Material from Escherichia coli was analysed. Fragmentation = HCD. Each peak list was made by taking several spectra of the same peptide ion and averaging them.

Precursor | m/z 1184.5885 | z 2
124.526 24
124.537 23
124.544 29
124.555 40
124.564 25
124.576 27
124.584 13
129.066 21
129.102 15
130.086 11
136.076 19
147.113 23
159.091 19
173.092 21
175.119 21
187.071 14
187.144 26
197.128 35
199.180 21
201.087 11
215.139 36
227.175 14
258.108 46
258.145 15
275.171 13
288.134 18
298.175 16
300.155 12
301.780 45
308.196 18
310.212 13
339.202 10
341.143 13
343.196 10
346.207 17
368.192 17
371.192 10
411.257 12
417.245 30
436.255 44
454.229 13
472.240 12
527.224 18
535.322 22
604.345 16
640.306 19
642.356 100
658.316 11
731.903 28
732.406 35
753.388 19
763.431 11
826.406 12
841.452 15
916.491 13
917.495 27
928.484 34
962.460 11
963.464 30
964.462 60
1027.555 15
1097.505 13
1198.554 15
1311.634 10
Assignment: AGEIT(+79.97)WPAPPIQVSAQPQAAQK
Certainty: 0.50
Could also be: AGEITWPAPPIQVS(+79.97)AQPQAAQK, probability 0.45
Localization is not certain.
Organism: Escherichia coli
Peak annotations (best match): 129.066 is b2, 129.102 is y1-H2O, 130.086 is y1-NH3, 147.113 is y1, 159.091 is W immonium, 258.108 is b3, 258.145 is y2-NH3, 275.171 is y2, 300.155 is internal GEI, 308.196 is internal PPI, 339.202 is internal PIQ, 343.196 is a4, 346.207 is y3, 368.192 is internal PQAA, 371.192 is b4, 417.245 is y4, 436.255 is internal PPIQ, 454.229 is b5-H3PO4, 535.322 is internal PPIQV, 604.345 is internal PAPPIQ, 640.306 is b6-H3PO4, 642.356 is y6, 731.903 is y14 2+, 732.406 is y14 2+ isotope, 753.388 is y7-NH3, 841.452 is y8, 928.484 is y9, 1027.555 is y10